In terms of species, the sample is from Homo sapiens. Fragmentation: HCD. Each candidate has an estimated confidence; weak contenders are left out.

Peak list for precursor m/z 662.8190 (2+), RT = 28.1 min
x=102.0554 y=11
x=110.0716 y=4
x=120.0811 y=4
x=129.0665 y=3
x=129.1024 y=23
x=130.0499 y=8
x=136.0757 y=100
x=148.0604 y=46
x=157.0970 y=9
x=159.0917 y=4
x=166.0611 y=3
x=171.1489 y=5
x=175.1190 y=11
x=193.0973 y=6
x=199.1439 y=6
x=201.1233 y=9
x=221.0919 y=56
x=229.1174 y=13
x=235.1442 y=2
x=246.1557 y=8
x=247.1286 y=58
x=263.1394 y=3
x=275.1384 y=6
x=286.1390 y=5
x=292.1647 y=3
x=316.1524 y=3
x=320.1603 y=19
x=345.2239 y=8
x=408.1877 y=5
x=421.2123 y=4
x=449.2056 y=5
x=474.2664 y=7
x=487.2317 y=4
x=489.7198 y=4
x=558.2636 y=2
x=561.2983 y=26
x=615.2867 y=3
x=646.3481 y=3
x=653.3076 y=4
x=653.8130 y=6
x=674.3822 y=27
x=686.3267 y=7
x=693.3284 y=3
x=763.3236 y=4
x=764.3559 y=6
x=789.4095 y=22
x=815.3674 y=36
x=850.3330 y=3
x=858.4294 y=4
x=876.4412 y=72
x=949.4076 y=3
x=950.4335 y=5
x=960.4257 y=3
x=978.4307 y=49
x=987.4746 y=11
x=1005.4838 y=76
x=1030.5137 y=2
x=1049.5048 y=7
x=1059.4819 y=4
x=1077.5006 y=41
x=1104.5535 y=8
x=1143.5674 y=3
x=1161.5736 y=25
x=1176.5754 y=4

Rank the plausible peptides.
YGVESDLSEVAR (highly likely, 90%)

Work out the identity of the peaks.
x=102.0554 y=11 imm. E
x=110.0716 y=4 unassigned
x=120.0811 y=4 unassigned
x=129.0665 y=3 unassigned
x=129.1024 y=23 int. GV-CO
x=130.0499 y=8 unassigned
x=136.0757 y=100 imm. Y
x=148.0604 y=46 unassigned
x=157.0970 y=9 int. GV
x=159.0917 y=4 unassigned
x=166.0611 y=3 unassigned
x=171.1489 y=5 unassigned
x=175.1190 y=11 y1
x=193.0973 y=6 a2
x=199.1439 y=6 unassigned
x=201.1233 y=9 int. LS
x=221.0919 y=56 b2
x=229.1174 y=13 int. VE
x=235.1442 y=2 unassigned
x=246.1557 y=8 y2
x=247.1286 y=58 unassigned
x=263.1394 y=3 unassigned
x=275.1384 y=6 unassigned
x=286.1390 y=5 int. GVE
x=292.1647 y=3 a3
x=316.1524 y=3 int. VES
x=320.1603 y=19 b3
x=345.2239 y=8 y3
x=408.1877 y=5 unassigned
x=421.2123 y=4 unassigned
x=449.2056 y=5 b4
x=474.2664 y=7 y4
x=487.2317 y=4 unassigned
x=489.7198 y=4 unassigned
x=558.2636 y=2 unassigned
x=561.2983 y=26 y5
x=615.2867 y=3 unassigned
x=646.3481 y=3 unassigned
x=653.3076 y=4 unassigned
x=653.8130 y=6 p-H2O 2+
x=674.3822 y=27 y6
x=686.3267 y=7 unassigned
x=693.3284 y=3 unassigned
x=763.3236 y=4 unassigned
x=764.3559 y=6 unassigned
x=789.4095 y=22 y7
x=815.3674 y=36 unassigned
x=850.3330 y=3 unassigned
x=858.4294 y=4 y8-H2O
x=876.4412 y=72 y8
x=949.4076 y=3 unassigned
x=950.4335 y=5 unassigned
x=960.4257 y=3 unassigned
x=978.4307 y=49 unassigned
x=987.4746 y=11 y9-H2O
x=1005.4838 y=76 y9
x=1030.5137 y=2 unassigned
x=1049.5048 y=7 unassigned
x=1059.4819 y=4 unassigned
x=1077.5006 y=41 unassigned
x=1104.5535 y=8 y10
x=1143.5674 y=3 y11-H2O
x=1161.5736 y=25 y11
x=1176.5754 y=4 unassigned

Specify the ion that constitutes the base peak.
The signal at m/z 136.0757 corresponds to imm. Y, namely the immonium ion of tyrosine.

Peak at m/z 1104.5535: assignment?
The peak at m/z 1104.5535 comes from y10, that is, the last 10 residues (VESDLSEVAR), charge 1+.

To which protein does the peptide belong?
Diphosphomevalonate decarboxylase (MVD, P53602), residues 142 to 153.

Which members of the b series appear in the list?
b2, b3 and b4.